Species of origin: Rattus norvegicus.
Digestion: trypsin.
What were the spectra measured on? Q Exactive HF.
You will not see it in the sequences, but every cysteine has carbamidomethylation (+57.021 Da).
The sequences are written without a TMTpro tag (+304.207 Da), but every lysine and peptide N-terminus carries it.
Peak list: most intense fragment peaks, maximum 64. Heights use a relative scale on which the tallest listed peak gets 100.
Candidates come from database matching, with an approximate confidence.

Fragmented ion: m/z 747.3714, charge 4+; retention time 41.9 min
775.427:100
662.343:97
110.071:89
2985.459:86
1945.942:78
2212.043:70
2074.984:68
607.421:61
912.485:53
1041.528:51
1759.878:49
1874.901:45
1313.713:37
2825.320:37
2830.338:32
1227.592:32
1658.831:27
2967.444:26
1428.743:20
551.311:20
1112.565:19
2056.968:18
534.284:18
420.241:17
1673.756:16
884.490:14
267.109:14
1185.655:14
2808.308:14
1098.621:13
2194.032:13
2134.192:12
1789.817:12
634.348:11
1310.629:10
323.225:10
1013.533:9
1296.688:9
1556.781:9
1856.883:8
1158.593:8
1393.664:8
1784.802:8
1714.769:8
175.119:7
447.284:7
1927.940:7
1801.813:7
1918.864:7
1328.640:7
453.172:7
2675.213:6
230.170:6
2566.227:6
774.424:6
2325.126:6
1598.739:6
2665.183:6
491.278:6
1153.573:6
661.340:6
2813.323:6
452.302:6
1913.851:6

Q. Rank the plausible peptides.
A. DNQIHEADTTEDQSGATFDKR
Estimated probability: 0.99

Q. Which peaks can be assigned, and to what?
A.
110.071 → imm(H)
175.119 → y(1)+
267.109 → HE internal
420.241 → b(1)+
453.172 → HEAD internal
534.284 → b(2)+
607.421 → y(2)+
634.348 → a(3)+
662.343 → b(3)+
775.427 → b(4)+
884.490 → a(5)+
912.485 → b(5)+
1013.533 → a(6)+
1041.528 → b(6)+
1098.621 → y(7)+
1112.565 → b(7)+
1185.655 → y(8)+
1227.592 → b(8)+
1296.688 → y(9)-NH3+
1310.629 → b(9)-H2O+
1313.713 → y(9)+
1328.640 → b(9)+
1428.743 → y(10)+
1658.831 → y(12)+
1673.756 → b(12)+
1759.878 → y(13)+
1784.802 → b(13)-NH3+
1801.813 → b(13)+
1856.883 → y(14)-H2O+
1874.901 → y(14)+
1927.940 → y(15)-H2O+
1945.942 → y(15)+
2056.968 → y(16)-H2O+
2074.984 → y(16)+
2194.032 → y(17)-H2O+
2212.043 → y(17)+
2325.126 → y(18)+